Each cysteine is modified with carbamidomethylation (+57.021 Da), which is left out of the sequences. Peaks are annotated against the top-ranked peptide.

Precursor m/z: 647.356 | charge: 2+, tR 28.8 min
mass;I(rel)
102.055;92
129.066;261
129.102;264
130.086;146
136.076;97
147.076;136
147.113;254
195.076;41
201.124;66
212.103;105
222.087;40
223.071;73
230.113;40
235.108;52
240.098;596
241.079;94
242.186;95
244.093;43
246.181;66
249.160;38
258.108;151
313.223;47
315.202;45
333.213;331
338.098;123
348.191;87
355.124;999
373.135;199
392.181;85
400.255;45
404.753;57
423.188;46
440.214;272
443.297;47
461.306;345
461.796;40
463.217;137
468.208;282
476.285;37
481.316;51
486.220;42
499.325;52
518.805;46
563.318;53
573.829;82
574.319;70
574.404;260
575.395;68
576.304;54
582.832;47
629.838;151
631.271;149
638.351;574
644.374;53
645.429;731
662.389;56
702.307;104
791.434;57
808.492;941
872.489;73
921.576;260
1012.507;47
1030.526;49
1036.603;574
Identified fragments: 102.055: a1, 129.102: y1-H2O, 130.086: y1-NH3, 136.076: immonium Y, 147.113: y1, 230.113: a2, 235.108: internal YA, 240.098: b2-H2O, 241.079: b2-NH3, 242.186: internal LK, 244.093: internal QD, 246.181: y2, 258.108: b2, 313.223: internal ALK, 315.202: y3-H2O, 333.213: y3, 348.191: internal LYA, 355.124: b3-H2O, 373.135: b3, 392.181: internal DLY, 400.255: internal ALKS, 404.753: y7++, 443.297: y4-H2O, 461.306: y4, 463.217: internal DLYA, 468.208: b4-H2O, 476.285: internal YALK, 486.220: b4, 518.805: y9++, 573.829: y10-H2O++, 574.319: y10-NH3++, 582.832: y10++, 631.271: b5-H2O, 638.351: precursor-H2O++, 645.429: y6, 702.307: b6-H2O, 808.492: y7, 921.576: y8, 1030.526: b9-H2O, 1036.603: y9
Sequence: EQDLYALKSVK (confident)
Modified residues: none; Calculated mass: 1292.6976 Da; Intensity explained: 79%; Backbone bonds with an ion: 9 of 10; Precursor neutral mass: 1292.697 Da; Order taken from the database: A6-L7

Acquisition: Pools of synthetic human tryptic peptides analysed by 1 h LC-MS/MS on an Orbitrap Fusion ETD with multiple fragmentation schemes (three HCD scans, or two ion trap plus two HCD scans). Sample details: run type: standard. Precursors were fragmented using HCD. No biological sample was used; the peptides were synthesised.